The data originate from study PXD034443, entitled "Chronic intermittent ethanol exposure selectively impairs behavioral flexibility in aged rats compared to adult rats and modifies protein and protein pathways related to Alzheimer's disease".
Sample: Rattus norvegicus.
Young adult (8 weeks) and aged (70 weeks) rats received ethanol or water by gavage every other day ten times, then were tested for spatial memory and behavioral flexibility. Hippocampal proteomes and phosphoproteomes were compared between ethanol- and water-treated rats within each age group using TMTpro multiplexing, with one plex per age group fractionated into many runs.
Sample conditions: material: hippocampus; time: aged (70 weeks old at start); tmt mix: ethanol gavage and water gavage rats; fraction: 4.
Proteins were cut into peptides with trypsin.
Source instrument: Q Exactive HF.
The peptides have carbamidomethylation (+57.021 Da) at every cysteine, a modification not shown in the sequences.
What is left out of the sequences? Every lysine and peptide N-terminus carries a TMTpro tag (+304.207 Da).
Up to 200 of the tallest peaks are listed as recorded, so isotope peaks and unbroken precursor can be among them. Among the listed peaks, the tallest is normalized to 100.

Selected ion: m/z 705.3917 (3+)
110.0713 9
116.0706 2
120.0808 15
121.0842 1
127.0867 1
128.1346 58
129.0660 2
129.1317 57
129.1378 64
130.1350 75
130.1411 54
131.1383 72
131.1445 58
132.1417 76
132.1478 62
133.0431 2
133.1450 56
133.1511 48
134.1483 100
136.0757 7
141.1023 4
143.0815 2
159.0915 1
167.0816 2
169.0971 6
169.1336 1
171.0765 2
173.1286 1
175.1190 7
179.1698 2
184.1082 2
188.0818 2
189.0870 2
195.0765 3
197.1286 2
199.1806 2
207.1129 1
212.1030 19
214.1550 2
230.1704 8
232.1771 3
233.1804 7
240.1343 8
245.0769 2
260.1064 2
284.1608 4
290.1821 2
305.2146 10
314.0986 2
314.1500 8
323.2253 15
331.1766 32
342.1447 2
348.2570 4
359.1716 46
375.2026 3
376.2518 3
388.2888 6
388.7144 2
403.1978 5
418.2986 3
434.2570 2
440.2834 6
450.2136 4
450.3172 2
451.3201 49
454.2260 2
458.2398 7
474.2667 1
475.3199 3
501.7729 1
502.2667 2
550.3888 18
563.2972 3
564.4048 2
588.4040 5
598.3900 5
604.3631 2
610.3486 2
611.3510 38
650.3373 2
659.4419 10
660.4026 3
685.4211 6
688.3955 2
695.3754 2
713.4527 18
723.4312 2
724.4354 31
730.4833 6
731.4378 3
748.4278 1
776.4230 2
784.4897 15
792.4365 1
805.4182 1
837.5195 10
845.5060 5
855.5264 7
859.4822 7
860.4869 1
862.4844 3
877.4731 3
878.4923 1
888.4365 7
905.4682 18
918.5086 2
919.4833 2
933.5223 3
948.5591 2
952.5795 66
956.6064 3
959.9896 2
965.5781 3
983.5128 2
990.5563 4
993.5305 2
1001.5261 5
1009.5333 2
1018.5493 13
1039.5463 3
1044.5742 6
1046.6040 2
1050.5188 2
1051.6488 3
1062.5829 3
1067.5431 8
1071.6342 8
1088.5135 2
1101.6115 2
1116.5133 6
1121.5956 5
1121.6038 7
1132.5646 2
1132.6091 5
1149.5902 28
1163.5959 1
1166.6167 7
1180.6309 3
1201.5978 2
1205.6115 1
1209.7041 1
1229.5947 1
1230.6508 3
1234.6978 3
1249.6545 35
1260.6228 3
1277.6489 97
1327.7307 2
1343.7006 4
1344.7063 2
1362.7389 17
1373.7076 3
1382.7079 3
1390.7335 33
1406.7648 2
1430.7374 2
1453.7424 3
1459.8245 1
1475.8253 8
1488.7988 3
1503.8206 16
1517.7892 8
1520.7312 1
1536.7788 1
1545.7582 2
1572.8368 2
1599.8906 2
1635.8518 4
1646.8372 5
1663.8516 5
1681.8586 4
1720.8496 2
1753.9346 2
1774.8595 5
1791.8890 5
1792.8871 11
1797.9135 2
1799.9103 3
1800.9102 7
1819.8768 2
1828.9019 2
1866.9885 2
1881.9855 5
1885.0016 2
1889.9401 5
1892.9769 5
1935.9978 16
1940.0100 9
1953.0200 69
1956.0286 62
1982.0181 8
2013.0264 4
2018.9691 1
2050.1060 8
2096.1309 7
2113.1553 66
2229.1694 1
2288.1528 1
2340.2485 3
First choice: ERGEELMQILCK
Confidence in the match: 0.95
PTMs: only the fixed ones
Chemical formula: C78[13C]14H158N20[15N]4O27S2
Theoretical neutral mass: 2113.1521 Da
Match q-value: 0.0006
From protein: CD34 antigen (Predicted) (Cd34, A0A0G2K983)
Organism: Rattus norvegicus
Precursor neutral mass: 2113.153 Da
Residues whose order the peaks leave open: R2-E4
Assignments: {"451.32": "y1", "611.35": "y2", "724.44": "y3", "837.52": "y4", "965.58": "y5", "1209.70": "y7", "434.26": "b1", "776.42": "b4", "388.71": "b4++", "905.47": "b5", "1018.55": "b6", "1149.59": "b7", "1277.65": "b8", "1390.73": "b9", "1503.82": "b10", "1663.85": "b11", "948.56": "y5-NH3", "888.44": "b5-NH3", "1001.53": "b6-NH3", "1132.56": "b7-NH3", "1260.62": "b8-NH3", "1373.71": "b9-NH3", "748.43": "a4", "877.47": "a5", "990.56": "a6", "1121.60": "a7", "1249.65": "a8", "1362.74": "a9", "1475.83": "a10", "1635.85": "a11", "133.04": "immonium C(cam)", "305.21": "whole tag", "128.13": "tag reporter", "129.13": "tag reporter", "129.14": "tag reporter", "130.14": "tag reporter", "130.14": "tag reporter", "131.14": "tag reporter", "131.14": "tag reporter", "132.14": "tag reporter", "132.15": "tag reporter", "133.15": "tag reporter", "133.15": "tag reporter", "134.15": "tag reporter"}